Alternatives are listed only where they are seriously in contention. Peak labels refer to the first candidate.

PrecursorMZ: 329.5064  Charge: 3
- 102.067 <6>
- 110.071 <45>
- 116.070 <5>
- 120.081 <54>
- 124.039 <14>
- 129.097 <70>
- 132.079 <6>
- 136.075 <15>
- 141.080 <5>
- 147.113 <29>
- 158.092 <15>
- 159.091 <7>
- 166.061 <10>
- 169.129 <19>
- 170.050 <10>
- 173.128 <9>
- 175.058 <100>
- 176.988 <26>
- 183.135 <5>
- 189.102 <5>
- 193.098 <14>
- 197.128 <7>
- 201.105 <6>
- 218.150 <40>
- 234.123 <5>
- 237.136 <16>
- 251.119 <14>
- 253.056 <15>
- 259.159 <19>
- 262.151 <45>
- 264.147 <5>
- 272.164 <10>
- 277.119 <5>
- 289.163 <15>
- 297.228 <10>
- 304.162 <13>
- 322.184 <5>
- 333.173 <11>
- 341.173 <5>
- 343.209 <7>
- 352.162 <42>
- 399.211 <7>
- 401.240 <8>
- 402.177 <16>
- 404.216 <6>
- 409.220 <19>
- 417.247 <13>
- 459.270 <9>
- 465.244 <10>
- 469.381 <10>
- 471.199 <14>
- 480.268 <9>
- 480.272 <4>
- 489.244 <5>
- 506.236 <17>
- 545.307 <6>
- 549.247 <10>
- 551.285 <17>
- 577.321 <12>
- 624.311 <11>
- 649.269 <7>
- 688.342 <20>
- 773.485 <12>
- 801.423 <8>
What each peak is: 147.113 = y(1) +K, 218.150 = y(2) +A, 333.173 = y(3) +D, 404.216 = y(4) +A, 551.285 = y(5) +F, 688.342 = y(6) +H, 801.423 = y(7) +L, 158.092 = a(2), 322.184 = internal ALH, 471.199 = internal HFAD, 110.071 = immonium H, 120.081 = immonium F
Ranked matches:
1) NALHFADAK, near certain
Calculated monoisotopic mass: 985.4981 Da; Precursor error: -0.8 ppm; Bond coverage: 7 of 8; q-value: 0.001; Observed mass: 985.497 Da; Order not fixed by the main ion series: N1-A2
Probably mixed in: GYKPVPVPHAPR (4+), giving 343.209 = y(3), 480.268 = y(4), 545.307 = b(5), 577.321 = y(5)

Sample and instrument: The sample was digested using trypsin.